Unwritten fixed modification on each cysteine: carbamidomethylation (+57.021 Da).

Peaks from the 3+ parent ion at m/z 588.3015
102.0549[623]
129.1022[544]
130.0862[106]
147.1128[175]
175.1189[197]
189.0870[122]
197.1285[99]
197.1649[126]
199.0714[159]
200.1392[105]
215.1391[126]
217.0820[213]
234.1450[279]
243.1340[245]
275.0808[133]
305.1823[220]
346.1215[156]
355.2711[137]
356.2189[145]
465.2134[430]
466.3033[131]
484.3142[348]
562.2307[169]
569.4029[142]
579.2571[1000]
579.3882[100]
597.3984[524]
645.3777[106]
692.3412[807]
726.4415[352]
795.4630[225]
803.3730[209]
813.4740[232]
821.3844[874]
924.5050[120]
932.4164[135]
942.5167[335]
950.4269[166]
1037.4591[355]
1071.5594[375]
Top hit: KLLEIESEELNCASK
Chance of being right: 0.99
Other candidates: none found
Precursor mass error: +0.5 ppm | Backbone bonds with an ion: 12 of 14 | Measured neutral mass: 1761.883 Da
Marked peaks:
- 147.11: y1
- 234.15: y2
- 305.18: y3
- 465.21: y4
- 579.26: y5
- 692.34: y6
- 821.38: y7
- 950.43: y8
- 1037.46: y9
- 355.27: b3
- 484.31: b4
- 597.40: b5
- 726.44: b6
- 813.47: b7
- 942.52: b8
- 1071.56: b9
- 129.10: y1-H2O
- 130.09: y1-NH3
- 562.23: y5-NH3
- 803.37: y7-H2O
- 932.42: y8-H2O
- 466.30: b4-H2O
- 579.39: b5-H2O
- 795.46: b7-H2O
- 924.51: b8-H2O
- 569.40: a5
- 189.09: int(ES-CO)
- 199.07: int(ES-H2O)
- 215.14: int(LE-CO)
- 217.08: int(ES)
- 243.13: int(LE)
- 275.08: int(NC)
- 346.12: int(ESE)
- 356.22: int(LLE)
- 102.05: immonium E

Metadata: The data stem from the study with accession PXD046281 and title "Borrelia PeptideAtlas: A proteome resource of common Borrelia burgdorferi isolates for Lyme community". The sample derives from Borreliella burgdorferi. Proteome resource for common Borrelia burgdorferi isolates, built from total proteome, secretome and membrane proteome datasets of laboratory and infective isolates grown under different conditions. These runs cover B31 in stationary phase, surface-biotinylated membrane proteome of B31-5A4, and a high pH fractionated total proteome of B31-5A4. The sample: run type: fraction series; strain: B31-5A4; extract: total proteome, high pH reversed-phase fractionation; fraction: fraction 11.